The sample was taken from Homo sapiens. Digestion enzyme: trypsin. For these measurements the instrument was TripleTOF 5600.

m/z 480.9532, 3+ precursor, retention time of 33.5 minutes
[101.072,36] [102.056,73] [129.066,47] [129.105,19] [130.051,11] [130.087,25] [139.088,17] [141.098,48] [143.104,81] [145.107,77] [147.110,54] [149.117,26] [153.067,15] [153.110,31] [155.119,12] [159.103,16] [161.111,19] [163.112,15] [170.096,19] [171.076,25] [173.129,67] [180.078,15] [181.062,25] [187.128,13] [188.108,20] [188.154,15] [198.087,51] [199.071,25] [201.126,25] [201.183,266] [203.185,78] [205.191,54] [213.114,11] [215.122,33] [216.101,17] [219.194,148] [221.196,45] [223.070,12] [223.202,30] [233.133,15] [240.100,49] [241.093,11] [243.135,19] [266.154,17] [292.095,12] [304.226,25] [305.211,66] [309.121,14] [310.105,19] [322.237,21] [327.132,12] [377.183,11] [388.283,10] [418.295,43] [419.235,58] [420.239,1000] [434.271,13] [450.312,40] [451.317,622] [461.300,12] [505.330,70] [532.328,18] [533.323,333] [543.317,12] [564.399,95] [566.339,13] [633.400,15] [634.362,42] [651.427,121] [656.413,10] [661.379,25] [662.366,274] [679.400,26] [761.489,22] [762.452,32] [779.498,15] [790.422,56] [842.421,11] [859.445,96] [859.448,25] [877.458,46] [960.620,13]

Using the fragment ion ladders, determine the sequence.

The 3+ precursor at m/z 480.9532 corresponds to a neutral mass of 1439.838 Da.

y series, read from the C-terminus, starting from water plus a proton (19.018):
y1 451.317: +432.299 = K(+304.21)
y2 564.399: +113.082 = L/I
y3 651.427: +87.028 = S
y4 779.498: +128.071 = Q
From: last y ion; to: whole peptide (MH+); difference: 661.35 = a gap of unknown composition

Reading the b ions from the N-terminus, with a proton (1.007) as the start:
b1 420.239: +419.232 = D with the terminal +304.21
b2 533.323: +113.084 = L/I
b3 662.366: +129.043 = E
b4 790.422: +128.056 = Q
b5 877.458: +87.036 = S
Last b ion to whole peptide (MH+, less water): 545.38 = a mass that would fit K(+304.21) + L/I

Match: (+304.21)-DIEQSIK(+304.21), calculated mass 1439.845 Da. The masses do not tell L from I, so that choice is not read from the ladders.

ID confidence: 99%
Interpreted peaks: y1 451.317 | y2 564.399 | y3 651.427 | y4 779.498 | b1 420.239 | b2 533.323 | b3 662.366 | b4 790.422 | b5 877.458 | y4-H2O 761.489 | b5-H2O 859.445 | a2 505.330 | int(IE) 243.135 | imm Q 101.072 | imm E 102.056 | whole tag 305.211